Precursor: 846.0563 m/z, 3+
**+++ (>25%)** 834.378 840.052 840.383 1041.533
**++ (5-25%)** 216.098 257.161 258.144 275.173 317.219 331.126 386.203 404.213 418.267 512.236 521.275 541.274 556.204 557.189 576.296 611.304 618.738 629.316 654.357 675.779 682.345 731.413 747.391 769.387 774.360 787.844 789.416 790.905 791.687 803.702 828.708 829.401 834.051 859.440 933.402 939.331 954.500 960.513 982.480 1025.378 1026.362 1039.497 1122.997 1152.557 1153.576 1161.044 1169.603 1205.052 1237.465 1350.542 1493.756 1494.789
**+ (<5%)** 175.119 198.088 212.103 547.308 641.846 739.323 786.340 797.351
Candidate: QSDQDMNHSPNIQSGKDIHEQK
ID confidence: 99%
Modifications: none
Chemical formula: C102H162N34O40S
Monoisotopic mass: 2535.1408 Da
Precursor error: +2.5 ppm
Bonds covered: 15 of 21
Protein's organism: Homo sapiens
Order not fixed by the main ion series: Q1-S2, D5-N7, P10-N11, G15-K16, Q21-K22
Fragment matches: 275.173 [y2], 404.213 [y3], 541.274 [y4], 654.357 [y5], 769.387 [y6], 954.500 [y8], 1041.533 [y9], 521.275 [y9 2+], 1169.603 [y10], 641.846 [y11 2+], 1493.756 [y13], 747.391 [y13 2+], 790.905 [y14 2+], 859.440 [y15 2+], 1039.497 [y18 2+], 1161.044 [y20 2+], 774.360 [y20 3+], 216.098 [b2], 331.126 [b3], 257.161 [y2-H2O], 258.144 [y2-NH3], 386.203 [y3-H2O], 1152.557 [y10-NH3], 576.296 [y10-H2O 2+], 198.088 [b2-H2O], 556.204 [b5-H2O], 557.189 [b5-NH3], 939.331 [b8-NH3], 1025.378 [b9-H2O], 1026.362 [b9-NH3], 1237.465 [b11-NH3], 618.738 [b11-H2O 2+], 1350.542 [b12-NH3], 675.779 [b12-NH3 2+], 739.323 [b13-H2O 2+], 933.402 [b17-NH3 2+], 1122.997 [b20-NH3 2+], 840.052 [precursor-H2O 3+], 840.383 [precursor-NH3 3+], 212.103 [internal-PN]

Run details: The study's record names Homo sapiens and Mus musculus. For digestion, trypsin was used. Acquisition instrument: Q Exactive.